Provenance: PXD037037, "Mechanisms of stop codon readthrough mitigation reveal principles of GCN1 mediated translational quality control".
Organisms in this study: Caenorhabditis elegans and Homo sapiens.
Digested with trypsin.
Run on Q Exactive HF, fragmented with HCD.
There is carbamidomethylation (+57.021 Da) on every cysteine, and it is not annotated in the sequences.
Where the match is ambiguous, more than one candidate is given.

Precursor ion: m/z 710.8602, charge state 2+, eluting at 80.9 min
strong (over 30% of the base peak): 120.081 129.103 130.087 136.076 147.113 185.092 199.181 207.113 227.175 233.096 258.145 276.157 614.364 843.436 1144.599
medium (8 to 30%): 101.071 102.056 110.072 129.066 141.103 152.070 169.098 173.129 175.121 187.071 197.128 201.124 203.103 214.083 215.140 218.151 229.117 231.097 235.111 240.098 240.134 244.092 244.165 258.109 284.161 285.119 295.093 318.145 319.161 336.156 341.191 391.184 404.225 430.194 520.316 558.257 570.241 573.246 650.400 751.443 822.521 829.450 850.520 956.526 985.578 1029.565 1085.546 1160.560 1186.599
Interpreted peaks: y1 +R (175.121) | y3 +TQ (404.225) | y5 +PI (614.364) | y7 +ND (843.436) | y8 +L (956.526) | y9 +E (1085.546) | y10 +T (1186.599) | b2 +AY (235.111) | b3 +T (336.156) | b3-H2O (318.145) | a2 (207.113) | imm Q (101.071) | imm E (102.056) | imm Y (136.076)
ID: AYTELNDPITQR, probability 99%
Elemental formula: C61H97N17O22 | Error: +4.5 ppm | Explained intensity: 25% | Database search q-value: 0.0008 | Source protein: Lysine--tRNA ligase (kars-1, Q22099) | Measured neutral mass: 1419.706 Da